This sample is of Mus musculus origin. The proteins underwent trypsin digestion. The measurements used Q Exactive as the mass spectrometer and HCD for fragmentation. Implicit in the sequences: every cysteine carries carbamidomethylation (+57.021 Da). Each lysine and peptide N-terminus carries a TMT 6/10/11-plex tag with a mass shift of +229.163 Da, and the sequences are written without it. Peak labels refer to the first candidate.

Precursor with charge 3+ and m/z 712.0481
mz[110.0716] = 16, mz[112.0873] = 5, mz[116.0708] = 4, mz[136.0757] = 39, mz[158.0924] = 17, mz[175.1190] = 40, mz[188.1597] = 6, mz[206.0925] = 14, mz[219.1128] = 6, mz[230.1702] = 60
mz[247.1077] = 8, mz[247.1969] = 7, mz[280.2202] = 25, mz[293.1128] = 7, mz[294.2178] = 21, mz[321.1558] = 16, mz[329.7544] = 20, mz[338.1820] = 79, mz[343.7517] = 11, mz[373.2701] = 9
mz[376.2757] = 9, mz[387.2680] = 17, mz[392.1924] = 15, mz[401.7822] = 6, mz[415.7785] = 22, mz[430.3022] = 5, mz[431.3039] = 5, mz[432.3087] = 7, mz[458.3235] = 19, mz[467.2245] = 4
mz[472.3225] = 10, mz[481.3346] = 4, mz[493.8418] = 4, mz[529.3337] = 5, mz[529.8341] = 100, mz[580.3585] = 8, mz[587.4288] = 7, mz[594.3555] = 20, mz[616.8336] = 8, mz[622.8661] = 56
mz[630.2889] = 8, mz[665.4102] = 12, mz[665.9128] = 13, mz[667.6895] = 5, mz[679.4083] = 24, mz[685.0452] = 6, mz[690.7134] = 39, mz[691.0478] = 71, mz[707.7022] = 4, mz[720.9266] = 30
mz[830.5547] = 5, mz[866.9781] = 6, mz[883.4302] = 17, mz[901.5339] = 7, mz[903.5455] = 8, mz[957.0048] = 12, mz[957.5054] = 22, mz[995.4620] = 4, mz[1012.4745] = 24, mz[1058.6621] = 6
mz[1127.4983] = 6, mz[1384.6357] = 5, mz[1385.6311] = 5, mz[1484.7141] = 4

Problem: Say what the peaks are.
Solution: 175.12: y_1; 338.18: y_2; 467.22: y_3; 630.29: y_4; 587.43: b_1; 294.22: b_1^2; 343.75: b_2^2; 387.27: b_3^2; 830.55: b_4; 415.78: b_4^2; 472.32: b_5^2; 1058.66: b_6; 529.83: b_6^2; 594.36: b_7^2; 622.87: b_8^2; 679.41: b_9^2; 158.09: y_1-NH3; 321.16: y_2-NH3; 883.43: y_7-CH4SO; 1012.47: y_8-CH4SO; 1127.50: y_9-CH4SO; 1384.64: y_12-CH4SO; 690.71: precursor-CH4SO^3; 293.11: YE internal; 112.09: imm(R-NH3); 136.08: imm(Y); 230.17: cleaved tag; 691.05: precursor-CH4SO^3 M+1; 1385.63: y_12-CH4SO M+1

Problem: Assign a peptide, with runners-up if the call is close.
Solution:
1. KVSGLDEGLM[Oxidation]YEYR	99%

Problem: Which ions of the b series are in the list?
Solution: b1, b2, b3, b4, b5, b6, b7, b8 and b9.